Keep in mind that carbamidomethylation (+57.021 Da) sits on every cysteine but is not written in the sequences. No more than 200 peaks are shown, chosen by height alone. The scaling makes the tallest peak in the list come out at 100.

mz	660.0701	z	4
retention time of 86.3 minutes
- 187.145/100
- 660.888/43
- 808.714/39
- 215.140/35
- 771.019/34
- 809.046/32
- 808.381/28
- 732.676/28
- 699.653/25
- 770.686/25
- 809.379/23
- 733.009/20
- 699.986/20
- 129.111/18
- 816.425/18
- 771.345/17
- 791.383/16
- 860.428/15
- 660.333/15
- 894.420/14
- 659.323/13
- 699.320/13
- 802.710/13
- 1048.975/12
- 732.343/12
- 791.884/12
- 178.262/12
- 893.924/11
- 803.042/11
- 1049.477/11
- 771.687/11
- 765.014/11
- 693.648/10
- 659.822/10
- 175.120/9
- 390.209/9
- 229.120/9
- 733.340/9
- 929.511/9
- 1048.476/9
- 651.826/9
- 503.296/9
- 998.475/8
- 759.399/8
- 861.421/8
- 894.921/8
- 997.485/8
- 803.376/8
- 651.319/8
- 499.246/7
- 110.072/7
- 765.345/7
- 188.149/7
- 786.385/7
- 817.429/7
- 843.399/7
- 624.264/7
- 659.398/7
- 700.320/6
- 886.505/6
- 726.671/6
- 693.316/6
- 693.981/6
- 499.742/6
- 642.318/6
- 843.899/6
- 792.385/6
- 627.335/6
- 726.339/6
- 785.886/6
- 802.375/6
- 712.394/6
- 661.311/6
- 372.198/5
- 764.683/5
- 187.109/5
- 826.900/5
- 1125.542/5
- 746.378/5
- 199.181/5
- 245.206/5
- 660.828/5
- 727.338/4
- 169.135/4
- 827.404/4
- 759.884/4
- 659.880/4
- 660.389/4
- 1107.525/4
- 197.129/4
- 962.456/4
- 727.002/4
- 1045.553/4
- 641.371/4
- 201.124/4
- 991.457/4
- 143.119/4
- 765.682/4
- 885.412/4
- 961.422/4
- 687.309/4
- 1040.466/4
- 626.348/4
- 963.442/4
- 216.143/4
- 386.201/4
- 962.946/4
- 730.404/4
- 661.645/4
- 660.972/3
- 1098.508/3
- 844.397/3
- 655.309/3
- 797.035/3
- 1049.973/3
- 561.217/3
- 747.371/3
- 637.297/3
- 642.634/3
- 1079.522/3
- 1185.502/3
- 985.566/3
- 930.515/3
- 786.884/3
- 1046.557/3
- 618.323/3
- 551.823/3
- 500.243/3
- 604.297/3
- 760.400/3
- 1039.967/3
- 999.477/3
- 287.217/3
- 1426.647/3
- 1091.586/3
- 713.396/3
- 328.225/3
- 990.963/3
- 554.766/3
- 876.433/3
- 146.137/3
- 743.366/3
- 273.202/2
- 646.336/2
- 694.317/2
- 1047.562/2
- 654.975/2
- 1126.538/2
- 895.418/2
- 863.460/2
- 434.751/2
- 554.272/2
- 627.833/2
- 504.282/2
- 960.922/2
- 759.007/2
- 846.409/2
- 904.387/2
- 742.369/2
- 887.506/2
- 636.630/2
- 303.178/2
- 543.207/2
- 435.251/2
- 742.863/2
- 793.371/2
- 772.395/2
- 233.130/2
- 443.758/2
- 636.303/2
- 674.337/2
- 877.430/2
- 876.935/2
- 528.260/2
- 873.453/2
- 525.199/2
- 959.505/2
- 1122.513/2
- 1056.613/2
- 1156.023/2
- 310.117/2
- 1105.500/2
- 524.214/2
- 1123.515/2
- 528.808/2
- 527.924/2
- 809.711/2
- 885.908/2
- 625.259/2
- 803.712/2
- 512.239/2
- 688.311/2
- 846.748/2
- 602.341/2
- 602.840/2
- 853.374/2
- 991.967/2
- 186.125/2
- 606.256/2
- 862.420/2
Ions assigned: 175.120 -> y1 | 303.178 -> y2 | 390.209 -> y3 | 503.296 -> y4 | 618.323 -> y5 | 746.378 -> y6 | 860.428 -> y7 | 997.485 -> y8 | 499.246 -> y8(2+) | 1125.542 -> y9 | 742.369 -> y13(2+) | 785.886 -> y14(2+) | 843.399 -> y15(2+) | 893.924 -> y16(2+) | 962.456 -> y17(2+) | 990.963 -> y18(2+) | 1048.476 -> y19(2+) | 699.320 -> y19(3+) | 732.343 -> y20(3+) | 770.686 -> y21(3+) | 808.381 -> y22(3+) | 215.140 -> b2 | 328.225 -> b3 | 372.198 -> y3-H2O | 1107.525 -> y9-H2O | 554.272 -> y9-H2O(2+) | 554.766 -> y9-NH3(2+) | 885.412 -> y16-NH3(2+) | 1039.967 -> y19-NH3(2+) | 197.129 -> b2-H2O | 187.145 -> a2 | 201.124 -> internal-SL | 229.120 -> internal-ID | 310.117 -> internal-N(deam)GH | 110.072 -> immonium H | 188.149 -> a2 13C | 216.143 -> b2 13C | 699.653 -> y19(3+) 13C | 699.986 -> y19(3+) 13C2 | 700.320 -> y19(3+) 13C3 | 732.676 -> y20(3+) 13C | 733.009 -> y20(3+) 13C2 | 733.340 -> y20(3+) 13C3 | 771.019 -> y21(3+) 13C | 786.385 -> y14(2+) 13C | 786.884 -> y14(2+) 13C2 | 808.714 -> y22(3+) 13C | 809.046 -> y22(3+) 13C2 | 809.379 -> y22(3+) 13C3 | 843.899 -> y15(2+) 13C | 844.397 -> y15(2+) 13C2 | 885.908 -> y16-NH3(2+) 13C | 894.420 -> y16(2+) 13C | 894.921 -> y16(2+) 13C2 | 895.418 -> y16(2+) 13C3 | 991.457 -> y18(2+) 13C | 991.967 -> y18(2+) 13C2 | 1040.466 -> y19-NH3(2+) 13C | 1048.975 -> y19(2+) 13C | 1049.477 -> y19(2+) 13C2 | 1049.973 -> y19(2+) 13C3 | 1126.538 -> y9 13C
Peptide call: TLIDVN(deam)GHTDSTGSLQHNQDLSQR (95%)
PTMs: deamidation on N6; Theoretical neutral mass: 2636.2426 Da; Mass error: +3.3 ppm; Matched intensity: 51%; Source protein: Outer membrane lipoprotein (ompA, Q2K6F8); Location: 143-166; Organism: Rhizobium etli

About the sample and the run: The origin of the sample is Rhizobium etli CFN 42. Recorded for this sample: strain: CFN42; material: bacteroids from root nodules; setting: symbiosis with Phaseolus vulgaris; time: 18 days post-inoculation. The proteins had been digested by trypsin. Peptides were fragmented with HCD and the spectra were recorded on LTQ.